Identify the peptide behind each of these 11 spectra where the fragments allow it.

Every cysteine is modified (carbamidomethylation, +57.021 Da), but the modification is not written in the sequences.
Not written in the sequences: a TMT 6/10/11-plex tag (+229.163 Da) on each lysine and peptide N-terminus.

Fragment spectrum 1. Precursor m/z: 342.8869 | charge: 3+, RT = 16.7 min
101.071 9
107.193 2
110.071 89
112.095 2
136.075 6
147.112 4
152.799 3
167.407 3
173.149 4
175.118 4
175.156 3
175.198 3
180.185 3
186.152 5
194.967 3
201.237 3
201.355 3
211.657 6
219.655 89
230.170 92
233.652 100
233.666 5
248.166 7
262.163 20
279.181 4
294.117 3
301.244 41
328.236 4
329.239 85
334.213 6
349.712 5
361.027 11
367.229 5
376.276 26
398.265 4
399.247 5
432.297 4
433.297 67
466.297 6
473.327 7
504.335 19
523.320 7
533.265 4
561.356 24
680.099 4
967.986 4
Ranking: none found

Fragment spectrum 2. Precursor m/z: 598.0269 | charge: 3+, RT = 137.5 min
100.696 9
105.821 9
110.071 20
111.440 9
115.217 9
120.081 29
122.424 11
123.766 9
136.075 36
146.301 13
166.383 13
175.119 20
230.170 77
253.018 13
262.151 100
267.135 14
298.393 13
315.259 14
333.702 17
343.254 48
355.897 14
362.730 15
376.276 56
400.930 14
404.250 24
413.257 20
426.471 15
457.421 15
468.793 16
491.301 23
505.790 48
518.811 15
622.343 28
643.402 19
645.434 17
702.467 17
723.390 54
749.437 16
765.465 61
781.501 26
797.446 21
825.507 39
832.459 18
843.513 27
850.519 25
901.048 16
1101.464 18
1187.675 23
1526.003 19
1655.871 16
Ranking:
- IVQATTLLTMDK, 90%
Precursor mass error: +0.4 ppm
Matched intensity: 30%
Protein: Afadin, adherens junction formation factor (AFDN, A0ABI7ZT48)
Position in protein: 810-821
Peak identities: 376.276 -> y1; 491.301 -> y2; 622.343 -> y3; 723.390 -> y4; 343.254 -> b1; 843.513 -> b6; 825.507 -> b6-H2O; 315.259 -> a1; 230.170 -> whole tag

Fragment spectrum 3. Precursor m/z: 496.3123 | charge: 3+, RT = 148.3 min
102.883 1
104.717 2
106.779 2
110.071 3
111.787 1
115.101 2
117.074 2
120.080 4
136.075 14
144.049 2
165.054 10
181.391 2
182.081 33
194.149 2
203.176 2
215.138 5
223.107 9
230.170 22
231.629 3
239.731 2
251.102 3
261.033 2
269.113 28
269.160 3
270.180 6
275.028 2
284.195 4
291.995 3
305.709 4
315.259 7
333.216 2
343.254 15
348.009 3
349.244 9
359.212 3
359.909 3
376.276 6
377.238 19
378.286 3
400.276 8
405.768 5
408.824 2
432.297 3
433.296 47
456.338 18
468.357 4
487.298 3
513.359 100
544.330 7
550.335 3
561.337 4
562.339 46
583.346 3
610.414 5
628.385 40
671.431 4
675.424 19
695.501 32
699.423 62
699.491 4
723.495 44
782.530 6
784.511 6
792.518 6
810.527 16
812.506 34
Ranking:
- AVLDALLEGK, 98%
Precursor mass error: -1.4 ppm
Matched intensity: 51%
Peak identities: 376.276 -> y1; 433.296 -> y2; 562.339 -> y3; 675.424 -> y4; 544.330 -> y8++; 400.276 -> b2; 513.359 -> b3; 628.385 -> b4; 699.423 -> b5; 812.506 -> b6; 671.431 -> a5; 784.511 -> a6; 230.170 -> whole tag

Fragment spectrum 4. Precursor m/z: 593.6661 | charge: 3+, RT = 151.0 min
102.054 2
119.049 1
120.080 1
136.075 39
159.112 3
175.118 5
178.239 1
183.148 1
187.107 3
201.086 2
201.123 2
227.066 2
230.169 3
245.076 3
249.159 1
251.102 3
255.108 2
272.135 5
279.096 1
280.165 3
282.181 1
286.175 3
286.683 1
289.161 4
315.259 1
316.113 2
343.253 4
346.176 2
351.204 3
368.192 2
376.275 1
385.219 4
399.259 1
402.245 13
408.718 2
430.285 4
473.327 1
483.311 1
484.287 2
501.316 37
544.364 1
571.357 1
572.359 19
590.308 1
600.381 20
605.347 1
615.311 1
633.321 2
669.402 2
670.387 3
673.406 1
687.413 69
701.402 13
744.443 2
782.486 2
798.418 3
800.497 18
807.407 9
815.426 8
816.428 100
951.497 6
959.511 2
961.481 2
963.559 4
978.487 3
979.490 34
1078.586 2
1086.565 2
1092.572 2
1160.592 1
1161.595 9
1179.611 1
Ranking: unidentified

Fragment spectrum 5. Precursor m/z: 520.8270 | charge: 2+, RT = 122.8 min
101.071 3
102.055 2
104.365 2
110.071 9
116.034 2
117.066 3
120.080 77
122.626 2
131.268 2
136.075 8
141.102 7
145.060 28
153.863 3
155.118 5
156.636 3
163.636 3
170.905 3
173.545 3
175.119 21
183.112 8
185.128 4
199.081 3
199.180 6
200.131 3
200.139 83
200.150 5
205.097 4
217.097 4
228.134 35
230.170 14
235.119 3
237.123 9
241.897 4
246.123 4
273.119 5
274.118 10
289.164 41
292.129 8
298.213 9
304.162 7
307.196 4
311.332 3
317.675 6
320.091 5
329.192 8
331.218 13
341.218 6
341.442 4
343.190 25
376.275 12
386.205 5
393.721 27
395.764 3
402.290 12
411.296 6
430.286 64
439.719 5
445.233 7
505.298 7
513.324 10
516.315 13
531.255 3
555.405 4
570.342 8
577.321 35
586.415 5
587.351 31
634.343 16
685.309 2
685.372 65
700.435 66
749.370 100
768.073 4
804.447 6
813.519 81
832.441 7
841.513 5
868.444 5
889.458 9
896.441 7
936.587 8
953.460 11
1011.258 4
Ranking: unidentified

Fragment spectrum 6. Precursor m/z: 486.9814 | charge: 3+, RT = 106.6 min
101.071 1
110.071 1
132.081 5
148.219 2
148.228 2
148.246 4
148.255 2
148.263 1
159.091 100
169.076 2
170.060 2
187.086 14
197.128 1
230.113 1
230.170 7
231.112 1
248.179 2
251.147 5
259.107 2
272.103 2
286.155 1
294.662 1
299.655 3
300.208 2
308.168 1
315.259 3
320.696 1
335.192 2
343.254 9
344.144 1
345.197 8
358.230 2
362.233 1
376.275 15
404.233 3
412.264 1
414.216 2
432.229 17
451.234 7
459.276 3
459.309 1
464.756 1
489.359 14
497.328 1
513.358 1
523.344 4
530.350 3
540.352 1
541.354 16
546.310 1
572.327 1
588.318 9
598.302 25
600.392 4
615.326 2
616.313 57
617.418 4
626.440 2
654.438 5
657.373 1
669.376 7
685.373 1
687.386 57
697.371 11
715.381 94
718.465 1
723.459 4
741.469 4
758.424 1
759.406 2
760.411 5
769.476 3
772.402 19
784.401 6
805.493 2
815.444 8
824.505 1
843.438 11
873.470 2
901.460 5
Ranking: no peptide assigned

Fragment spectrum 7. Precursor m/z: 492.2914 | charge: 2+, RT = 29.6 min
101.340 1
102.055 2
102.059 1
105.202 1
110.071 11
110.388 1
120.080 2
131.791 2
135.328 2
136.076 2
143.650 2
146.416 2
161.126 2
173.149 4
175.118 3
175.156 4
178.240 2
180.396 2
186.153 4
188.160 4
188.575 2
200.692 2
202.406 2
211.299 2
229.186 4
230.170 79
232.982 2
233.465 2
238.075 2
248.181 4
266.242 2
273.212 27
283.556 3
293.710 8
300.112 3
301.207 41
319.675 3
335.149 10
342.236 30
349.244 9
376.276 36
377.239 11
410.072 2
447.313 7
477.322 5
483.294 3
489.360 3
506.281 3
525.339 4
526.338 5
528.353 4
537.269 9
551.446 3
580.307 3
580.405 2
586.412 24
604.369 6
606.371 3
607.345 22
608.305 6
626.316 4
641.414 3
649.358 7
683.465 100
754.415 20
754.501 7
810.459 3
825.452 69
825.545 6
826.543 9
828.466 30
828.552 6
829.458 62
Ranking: unknown

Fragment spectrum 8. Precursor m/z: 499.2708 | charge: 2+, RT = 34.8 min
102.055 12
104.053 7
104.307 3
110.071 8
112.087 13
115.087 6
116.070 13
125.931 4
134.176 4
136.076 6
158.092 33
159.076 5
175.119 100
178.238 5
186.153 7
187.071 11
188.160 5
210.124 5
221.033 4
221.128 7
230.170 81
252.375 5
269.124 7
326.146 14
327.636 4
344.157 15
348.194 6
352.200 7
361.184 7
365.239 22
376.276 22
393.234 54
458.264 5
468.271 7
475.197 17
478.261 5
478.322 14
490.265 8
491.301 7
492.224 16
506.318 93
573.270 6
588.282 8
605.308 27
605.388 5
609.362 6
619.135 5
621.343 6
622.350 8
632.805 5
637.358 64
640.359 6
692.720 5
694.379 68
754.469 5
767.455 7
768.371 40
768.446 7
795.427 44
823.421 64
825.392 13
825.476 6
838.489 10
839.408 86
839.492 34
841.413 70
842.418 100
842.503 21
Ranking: no reliable match

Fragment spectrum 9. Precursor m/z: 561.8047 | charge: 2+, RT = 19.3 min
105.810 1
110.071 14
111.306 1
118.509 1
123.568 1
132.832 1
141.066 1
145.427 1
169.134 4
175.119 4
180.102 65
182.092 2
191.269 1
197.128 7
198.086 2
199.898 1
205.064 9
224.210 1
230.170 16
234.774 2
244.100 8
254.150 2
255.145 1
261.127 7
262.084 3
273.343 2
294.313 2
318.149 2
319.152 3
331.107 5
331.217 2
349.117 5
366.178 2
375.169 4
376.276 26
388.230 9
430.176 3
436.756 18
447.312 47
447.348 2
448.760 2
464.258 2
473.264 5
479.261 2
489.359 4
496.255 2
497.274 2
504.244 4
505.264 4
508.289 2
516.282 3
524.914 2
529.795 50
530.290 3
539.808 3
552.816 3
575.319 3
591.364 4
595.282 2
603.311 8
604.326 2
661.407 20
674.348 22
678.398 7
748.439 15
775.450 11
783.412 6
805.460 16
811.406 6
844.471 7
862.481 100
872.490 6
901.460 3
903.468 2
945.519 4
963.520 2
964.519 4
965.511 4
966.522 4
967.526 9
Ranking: no reliable match

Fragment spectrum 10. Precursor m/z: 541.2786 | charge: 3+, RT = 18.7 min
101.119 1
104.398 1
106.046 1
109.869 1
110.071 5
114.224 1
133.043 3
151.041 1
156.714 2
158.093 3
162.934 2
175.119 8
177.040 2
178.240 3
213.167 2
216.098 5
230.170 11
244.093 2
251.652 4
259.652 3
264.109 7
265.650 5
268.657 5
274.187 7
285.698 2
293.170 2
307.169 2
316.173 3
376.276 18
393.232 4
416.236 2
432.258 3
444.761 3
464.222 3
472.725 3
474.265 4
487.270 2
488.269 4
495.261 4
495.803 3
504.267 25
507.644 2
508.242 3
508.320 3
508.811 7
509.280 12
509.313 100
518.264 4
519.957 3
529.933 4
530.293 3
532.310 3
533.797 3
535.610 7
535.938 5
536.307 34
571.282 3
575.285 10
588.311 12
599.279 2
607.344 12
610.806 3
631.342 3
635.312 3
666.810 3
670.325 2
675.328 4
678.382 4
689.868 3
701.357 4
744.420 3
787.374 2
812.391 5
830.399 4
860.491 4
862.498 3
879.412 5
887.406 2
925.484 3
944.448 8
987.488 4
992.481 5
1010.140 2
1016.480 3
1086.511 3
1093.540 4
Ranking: none found

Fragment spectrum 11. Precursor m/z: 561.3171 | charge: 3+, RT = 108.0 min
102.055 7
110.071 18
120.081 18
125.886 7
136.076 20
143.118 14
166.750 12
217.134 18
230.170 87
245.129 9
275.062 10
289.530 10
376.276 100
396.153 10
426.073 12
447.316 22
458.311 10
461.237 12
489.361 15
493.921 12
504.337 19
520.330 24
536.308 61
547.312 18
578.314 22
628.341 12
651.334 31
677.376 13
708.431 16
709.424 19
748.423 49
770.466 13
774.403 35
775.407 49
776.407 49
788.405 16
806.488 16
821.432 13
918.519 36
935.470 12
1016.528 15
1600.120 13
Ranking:
- YGQLGLGIDCK, 95%
Precursor mass error: +1.2 ppm
Matched intensity: 43%
Protein: HECT domain-containing protein (HERC4, A0ABI7Z8A8)
Position in protein: 166-176
Peak identities: 376.276 -> y1; 536.308 -> y2; 651.334 -> y3; 821.432 -> y5; 578.314 -> b3; 748.423 -> b5; 918.519 -> b7; 136.076 -> imm. Y; 230.170 -> whole tag

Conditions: The material is from Felis catus. Experimental condition: material: kidney medulla. Proteolysis was carried out with trypsin. Measurements were performed with Orbitrap Fusion Lumos as the instrument.